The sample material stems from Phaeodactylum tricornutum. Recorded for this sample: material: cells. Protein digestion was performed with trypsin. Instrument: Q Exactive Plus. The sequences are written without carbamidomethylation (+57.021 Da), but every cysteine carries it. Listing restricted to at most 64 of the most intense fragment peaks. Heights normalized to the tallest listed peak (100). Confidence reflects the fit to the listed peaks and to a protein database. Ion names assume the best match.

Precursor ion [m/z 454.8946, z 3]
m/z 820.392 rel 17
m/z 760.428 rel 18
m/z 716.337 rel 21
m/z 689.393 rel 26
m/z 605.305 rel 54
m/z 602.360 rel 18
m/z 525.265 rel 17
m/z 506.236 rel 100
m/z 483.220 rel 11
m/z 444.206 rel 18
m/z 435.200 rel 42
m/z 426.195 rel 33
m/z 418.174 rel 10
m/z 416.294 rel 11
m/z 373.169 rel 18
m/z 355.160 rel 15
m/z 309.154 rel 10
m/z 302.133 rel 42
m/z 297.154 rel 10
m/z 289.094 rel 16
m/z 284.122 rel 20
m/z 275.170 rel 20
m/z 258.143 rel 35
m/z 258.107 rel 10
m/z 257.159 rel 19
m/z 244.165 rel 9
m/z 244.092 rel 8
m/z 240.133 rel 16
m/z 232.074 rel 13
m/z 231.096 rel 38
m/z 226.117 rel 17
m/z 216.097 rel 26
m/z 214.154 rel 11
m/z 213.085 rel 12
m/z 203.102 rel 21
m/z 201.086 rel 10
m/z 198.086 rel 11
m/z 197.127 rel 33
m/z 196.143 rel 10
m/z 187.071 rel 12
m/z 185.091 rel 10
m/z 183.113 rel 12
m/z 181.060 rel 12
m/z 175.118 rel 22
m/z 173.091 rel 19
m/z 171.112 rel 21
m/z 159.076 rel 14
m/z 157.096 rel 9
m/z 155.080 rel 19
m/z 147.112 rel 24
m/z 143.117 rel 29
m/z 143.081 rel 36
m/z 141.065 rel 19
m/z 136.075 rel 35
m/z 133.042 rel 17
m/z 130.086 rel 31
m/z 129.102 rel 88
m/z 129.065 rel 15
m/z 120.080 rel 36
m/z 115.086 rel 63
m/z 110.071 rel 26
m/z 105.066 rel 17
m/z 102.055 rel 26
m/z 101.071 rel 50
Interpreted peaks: 147.11 is y1 | 275.17 is y2 | 435.20 is y3 | 506.24 is y4 | 605.31 is y5 | 820.39 is y7 | 143.08 is b2 | 373.17 is b4 | 444.21 is b5 | 129.10 is y1-H2O | 130.09 is y1-NH3 | 257.16 is y2-H2O | 258.14 is y2-NH3 | 418.17 is y3-NH3 | 716.34 is y6-NH3 | 226.12 is b3-H2O | 355.16 is b4-H2O | 426.20 is b5-H2O | 525.27 is b6-H2O | 115.09 is a2 | 284.12 is internal-ATE-H2O | 302.13 is internal-ATE | 101.07 is imm Q | 102.06 is imm E | 133.04 is imm C(cam)
Proposed peptide: AATEAVSQVACQK
Reliability: 99%
Molecular formula: C55H95N17O21S
Calculated monoisotopic mass: 1361.6609 Da
Precursor mass error: +0.8 ppm
Explained intensity: 55%
Backbone bonds with an ion: 9 of 12
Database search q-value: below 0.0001
From protein: Uncharacterized protein (PHATRDRAFT_bd1209, B7S3R8)
Position in protein: 107-119
Species: Phaeodactylum tricornutum
Measured neutral mass: 1361.662 Da
Residues the ladder does not order: T3-E4, S7-Q8